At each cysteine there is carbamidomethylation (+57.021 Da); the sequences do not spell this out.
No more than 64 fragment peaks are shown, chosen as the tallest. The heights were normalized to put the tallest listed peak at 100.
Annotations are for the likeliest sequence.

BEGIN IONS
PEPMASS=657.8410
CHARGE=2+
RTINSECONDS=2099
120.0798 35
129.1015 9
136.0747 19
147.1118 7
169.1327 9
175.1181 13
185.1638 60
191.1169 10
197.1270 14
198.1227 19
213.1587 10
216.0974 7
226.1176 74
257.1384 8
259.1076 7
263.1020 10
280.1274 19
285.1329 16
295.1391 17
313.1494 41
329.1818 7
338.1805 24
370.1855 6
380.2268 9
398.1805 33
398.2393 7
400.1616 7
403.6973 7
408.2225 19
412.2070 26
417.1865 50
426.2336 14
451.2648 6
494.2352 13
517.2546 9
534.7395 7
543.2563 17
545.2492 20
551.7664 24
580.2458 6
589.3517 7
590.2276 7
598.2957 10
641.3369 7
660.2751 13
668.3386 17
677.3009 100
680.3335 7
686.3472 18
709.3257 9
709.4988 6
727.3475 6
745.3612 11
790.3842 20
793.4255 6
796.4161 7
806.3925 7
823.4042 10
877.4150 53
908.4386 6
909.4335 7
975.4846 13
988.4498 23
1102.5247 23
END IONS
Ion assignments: y2 +FN (280.1274); y3 +H (417.1865); y4 +Y (580.2458); y5 +P (677.3009); y6 +L (790.3842); y7 +S (877.4150); y9 +PQ (1102.5247); y9++ (551.7664); b2 +VI (213.1587); y2-NH3 (263.1020); y3-NH3 (400.1616); y5-NH3 (660.2751); y8-NH3 (988.4498); y8-H2O++ (494.2352); y9-NH3++ (543.2563); a2 (185.1638); int. PQ-CO (198.1227); int. QS (216.0974); int. PQ (226.1176); int. HF-CO (257.1384); int. HF (285.1329); int. PQS-H2O (295.1391); int. PQS (313.1494); int. QSL (329.1818); int. PYH (398.1805); int. IPQS (426.2336); int. PYHF (545.2492); int. PQSLPY (686.3472); imm. F (120.0798); imm. Y (136.0747)
Leading candidate: VIPQSLPYHFN
ID confidence: near certain
Modifications: none
Chemical formula: C63H91N15O16
Backbone bonds with an ion: 7 of 10
Species: Flavobacterium johnsoniae

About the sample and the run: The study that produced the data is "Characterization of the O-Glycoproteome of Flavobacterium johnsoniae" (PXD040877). The sample analysed here came from Flavobacterium johnsoniae UW101. Conditions of this sample: strain: UW101; material: soluble fraction; extract: SDS-PAGE gel bands, trypsin digest. Proteins were digested with trypsin. The instrument used was Orbitrap Fusion Lumos.